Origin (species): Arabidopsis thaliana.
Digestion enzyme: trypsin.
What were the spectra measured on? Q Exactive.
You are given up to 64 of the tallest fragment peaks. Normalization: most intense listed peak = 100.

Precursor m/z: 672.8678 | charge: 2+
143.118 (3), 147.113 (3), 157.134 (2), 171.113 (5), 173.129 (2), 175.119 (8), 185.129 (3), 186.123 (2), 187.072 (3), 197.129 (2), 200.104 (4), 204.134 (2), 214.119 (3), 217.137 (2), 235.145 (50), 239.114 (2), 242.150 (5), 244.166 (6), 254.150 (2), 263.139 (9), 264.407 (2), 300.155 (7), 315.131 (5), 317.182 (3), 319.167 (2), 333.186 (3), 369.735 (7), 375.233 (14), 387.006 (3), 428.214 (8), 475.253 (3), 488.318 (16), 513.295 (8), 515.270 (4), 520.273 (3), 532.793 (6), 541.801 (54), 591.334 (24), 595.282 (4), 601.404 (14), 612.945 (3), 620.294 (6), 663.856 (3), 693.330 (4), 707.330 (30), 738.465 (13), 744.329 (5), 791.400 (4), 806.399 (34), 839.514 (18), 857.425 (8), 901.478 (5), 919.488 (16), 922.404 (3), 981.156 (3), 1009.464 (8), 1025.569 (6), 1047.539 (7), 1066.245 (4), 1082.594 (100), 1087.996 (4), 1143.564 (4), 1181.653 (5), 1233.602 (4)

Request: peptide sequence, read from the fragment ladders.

The precursor m/z of 672.8678 at charge 2+ translates to a neutral mass of 1343.721 Da.

Reading from the C-terminal end, the y series starts at water plus a proton (19.018):
y1 175.119: +156.101 = R
y3 375.233: +200.114 = a mass that would fit L/I + S, or T + V
y4 488.318: +113.085 = L/I
y5 601.404: +113.086 = L/I
y6 738.465: +137.061 = H
y7 839.514: +101.049 = T
y9 1025.569: +186.055 = a mass that would fit A + D, or E + G
y10 1082.594: +57.025 = G
y11 1181.653: +99.059 = V
Step from the last y ion to MH+: 163.08 = Y

b series, N-terminal residue first, counted from a proton (1.007):
b2 263.139: +262.132 = a mass that would fit V + Y
b 744.329: +481.190 = residues left unassigned
b 857.425: +113.096 = L/I

From these steps alone: YVG(186.055 Da)THLL(200.114 Da)R. L stands for leucine or isoleucine, which have the same mass.

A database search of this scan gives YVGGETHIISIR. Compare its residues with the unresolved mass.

186.055 = GE (calculated 186.064)
200.114 = SI (calculated 200.116)
The whole peptide comes to 1343.720 Da, against 1343.721 measured.

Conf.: 0.99
Annotation: 175.119 = y1+; 187.072 = GE internal; 214.119 = VGG internal; 235.145 = a2+; 239.114 = TH internal; 263.139 = b2+; 369.735 = y6++; 375.233 = y3+; 488.318 = y4+; 513.295 = y9++; 520.273 = b10-H2O++; 532.793 = y10-H2O++; 541.801 = y10++; 591.334 = y11++; 601.404 = y5+; 663.856 = precursor-H2O++; 738.465 = y6+; 744.329 = b7+; 839.514 = y7+; 857.425 = b8+; 1025.569 = y9+; 1082.594 = y10+; 1181.653 = y11+
Likely co-fragmented peptide: LGEQLVSSAEGTR/2 at m/z 673.85, with 171.113 = b2+; 300.155 = b3+; 333.186 = y3+; 428.214 = b4+; 707.330 = y7+; 806.399 = y8+; 919.488 = y9+; 1047.539 = y10+; 1233.602 = y12+